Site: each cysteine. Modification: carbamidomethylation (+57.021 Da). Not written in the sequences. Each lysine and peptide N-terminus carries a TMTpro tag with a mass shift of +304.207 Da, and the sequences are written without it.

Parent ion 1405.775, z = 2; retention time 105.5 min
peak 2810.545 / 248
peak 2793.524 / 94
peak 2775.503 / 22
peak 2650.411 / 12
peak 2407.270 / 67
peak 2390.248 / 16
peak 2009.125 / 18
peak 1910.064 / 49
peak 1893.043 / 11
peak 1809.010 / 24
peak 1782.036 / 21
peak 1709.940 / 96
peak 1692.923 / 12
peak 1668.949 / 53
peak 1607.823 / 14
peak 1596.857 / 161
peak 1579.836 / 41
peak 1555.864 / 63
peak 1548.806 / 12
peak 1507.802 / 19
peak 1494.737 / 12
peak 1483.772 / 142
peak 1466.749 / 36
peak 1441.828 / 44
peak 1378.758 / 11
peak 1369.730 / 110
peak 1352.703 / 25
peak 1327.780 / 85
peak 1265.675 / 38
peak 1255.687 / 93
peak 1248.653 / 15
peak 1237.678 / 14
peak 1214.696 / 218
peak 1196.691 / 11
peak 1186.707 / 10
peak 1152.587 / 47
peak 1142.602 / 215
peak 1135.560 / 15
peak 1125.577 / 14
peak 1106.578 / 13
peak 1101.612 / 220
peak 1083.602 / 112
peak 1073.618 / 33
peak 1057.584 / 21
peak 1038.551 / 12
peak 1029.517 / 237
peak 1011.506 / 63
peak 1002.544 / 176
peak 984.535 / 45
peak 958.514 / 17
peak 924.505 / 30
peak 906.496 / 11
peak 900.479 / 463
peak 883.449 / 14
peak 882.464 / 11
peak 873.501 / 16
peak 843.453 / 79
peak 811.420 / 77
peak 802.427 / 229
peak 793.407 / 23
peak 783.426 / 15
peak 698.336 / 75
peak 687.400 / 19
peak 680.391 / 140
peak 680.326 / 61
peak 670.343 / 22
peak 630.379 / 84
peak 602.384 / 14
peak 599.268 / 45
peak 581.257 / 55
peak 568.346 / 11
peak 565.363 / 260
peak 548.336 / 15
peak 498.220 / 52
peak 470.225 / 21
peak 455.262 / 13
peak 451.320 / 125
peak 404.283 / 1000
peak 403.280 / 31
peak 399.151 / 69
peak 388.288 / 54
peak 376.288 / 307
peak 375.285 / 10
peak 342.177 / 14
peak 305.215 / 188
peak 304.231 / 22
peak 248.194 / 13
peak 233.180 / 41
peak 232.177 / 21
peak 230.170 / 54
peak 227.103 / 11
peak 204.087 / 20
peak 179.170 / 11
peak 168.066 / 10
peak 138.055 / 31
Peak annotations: internal PE = 227.103, tag ion = 305.215, internal LNN = 342.177, a1 = 376.288, internal PEGD = 399.151, b1 = 404.283, y1 = 451.320, internal ILNN = 455.262, internal PEGDV = 498.220, y2-NH3 = 548.336, y2 = 565.363, internal PEGDVT = 599.268, a3 = 602.384, b3 = 630.379, y3 = 680.391, b4 = 687.400, b5 = 802.427, y4 = 843.453, y5-H2O = 882.464, y5-NH3 = 883.449, y5 = 900.479, b7-H2O = 984.535, b7 = 1002.544, y6-H2O = 1011.506, y6 = 1029.517, a8 = 1073.618, b8-H2O = 1083.602, b8 = 1101.612, y7-NH3 = 1125.577, y7 = 1142.602, a9 = 1186.707, b9-H2O = 1196.691, b9 = 1214.696, y8-H2O = 1237.678, y8 = 1255.687, b10 = 1327.780, y9-NH3 = 1352.703, y9 = 1369.730, b11 = 1441.828, y10-NH3 = 1466.749, y10 = 1483.772, b12 = 1555.864, y11-NH3 = 1579.836, y11 = 1596.857, b13 = 1668.949, y12-NH3 = 1692.923, y12 = 1709.940, b14 = 1782.036, y13 = 1809.010, y14 = 1910.064, y15 = 2009.125, y19-NH3 = 2390.248, y19 = 2407.270, prec = 2810.545
Peptide call: VPEGDVTVILNNLLEGYDNK (prob. 0.99)
Modified residues: only the fixed ones | Formula: C113[13C]14H206N26[15N]4O40 | Calculated mass: 2809.5359 Da | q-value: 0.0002 | Protein: Gamma-aminobutyric acid receptor subunit gamma-2 (Gabrg2, P18508) | Position in protein: 60-79 | Protein's organism: Rattus norvegicus | Measured neutral mass: 2809.535 Da

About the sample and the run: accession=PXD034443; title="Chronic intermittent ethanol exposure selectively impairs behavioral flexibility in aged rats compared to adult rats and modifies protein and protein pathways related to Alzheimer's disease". This one is from Rattus norvegicus. Sample conditions: material: hippocampus; time: aged (70 weeks old at start); tmt mix: ethanol gavage and water gavage rats; fraction: 7. The proteins had been digested by trypsin. The mass spectrometer was Q Exactive HF.